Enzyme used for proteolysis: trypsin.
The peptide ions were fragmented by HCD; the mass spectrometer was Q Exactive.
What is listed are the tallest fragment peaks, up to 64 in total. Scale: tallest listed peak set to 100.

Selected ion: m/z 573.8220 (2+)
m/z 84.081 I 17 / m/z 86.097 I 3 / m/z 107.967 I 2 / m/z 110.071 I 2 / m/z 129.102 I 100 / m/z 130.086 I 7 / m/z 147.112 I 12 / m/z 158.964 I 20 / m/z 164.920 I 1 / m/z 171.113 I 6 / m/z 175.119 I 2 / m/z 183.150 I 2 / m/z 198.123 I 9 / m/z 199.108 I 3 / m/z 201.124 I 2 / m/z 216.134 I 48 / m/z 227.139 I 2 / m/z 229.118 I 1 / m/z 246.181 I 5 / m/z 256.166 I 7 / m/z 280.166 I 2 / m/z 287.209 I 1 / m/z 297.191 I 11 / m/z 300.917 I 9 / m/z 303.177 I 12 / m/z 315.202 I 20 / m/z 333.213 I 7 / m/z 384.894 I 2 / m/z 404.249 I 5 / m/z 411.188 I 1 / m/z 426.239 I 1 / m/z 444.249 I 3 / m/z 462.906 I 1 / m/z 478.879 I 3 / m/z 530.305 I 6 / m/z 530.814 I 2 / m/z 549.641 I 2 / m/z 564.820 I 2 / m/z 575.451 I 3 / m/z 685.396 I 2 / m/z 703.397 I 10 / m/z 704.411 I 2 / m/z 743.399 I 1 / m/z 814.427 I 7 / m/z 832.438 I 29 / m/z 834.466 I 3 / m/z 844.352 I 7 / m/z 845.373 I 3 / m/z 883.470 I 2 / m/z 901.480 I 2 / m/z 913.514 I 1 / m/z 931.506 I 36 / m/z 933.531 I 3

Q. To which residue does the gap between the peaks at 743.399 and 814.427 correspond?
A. With a residue mass of 71.037, alanine (A) matches the gap of 71.028.

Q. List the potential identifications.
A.
1. SKVEEGLASVK | high, 99%

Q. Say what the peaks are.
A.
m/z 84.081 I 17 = imm K-NH3 / m/z 86.097 I 3 = imm L/I / m/z 107.967 I 2 = unassigned / m/z 110.071 I 2 = unassigned / m/z 129.102 I 100 = y1-H2O / m/z 130.086 I 7 = y1-NH3 / m/z 147.112 I 12 = y1 / m/z 158.964 I 20 = unassigned / m/z 164.920 I 1 = unassigned / m/z 171.113 I 6 = int(GL) / m/z 175.119 I 2 = unassigned / m/z 183.150 I 2 = unassigned / m/z 198.123 I 9 = b2-H2O / m/z 199.108 I 3 = b2-NH3 / m/z 201.124 I 2 = int(VE-CO) / m/z 216.134 I 48 = b2 / m/z 227.139 I 2 = unassigned / m/z 229.118 I 1 = int(VE) / m/z 246.181 I 5 = y2 / m/z 256.166 I 7 = unassigned / m/z 280.166 I 2 = unassigned / m/z 287.209 I 1 = a3 / m/z 297.191 I 11 = b3-H2O / m/z 300.917 I 9 = unassigned / m/z 303.177 I 12 = unassigned / m/z 315.202 I 20 = b3 / m/z 333.213 I 7 = y3 / m/z 384.894 I 2 = unassigned / m/z 404.249 I 5 = y4 / m/z 411.188 I 1 = unassigned / m/z 426.239 I 1 = b4-H2O / m/z 444.249 I 3 = unassigned / m/z 462.906 I 1 = unassigned / m/z 478.879 I 3 = unassigned / m/z 530.305 I 6 = y10++ / m/z 530.814 I 2 = unassigned / m/z 549.641 I 2 = unassigned / m/z 564.820 I 2 = precursor-H2O++ / m/z 575.451 I 3 = unassigned / m/z 685.396 I 2 = unassigned / m/z 703.397 I 10 = y7 / m/z 704.411 I 2 = unassigned / m/z 743.399 I 1 = b7 / m/z 814.427 I 7 = b8 / m/z 832.438 I 29 = y8 / m/z 834.466 I 3 = unassigned / m/z 844.352 I 7 = unassigned / m/z 845.373 I 3 = unassigned / m/z 883.470 I 2 = unassigned / m/z 901.480 I 2 = unassigned / m/z 913.514 I 1 = unassigned / m/z 931.506 I 36 = y9 / m/z 933.531 I 3 = unassigned

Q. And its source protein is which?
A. Late embryogenesis abundant protein (LEA) family protein (At3g17520, F4J573), residues 107 to 117 (not unique: other genes encoding it, 3).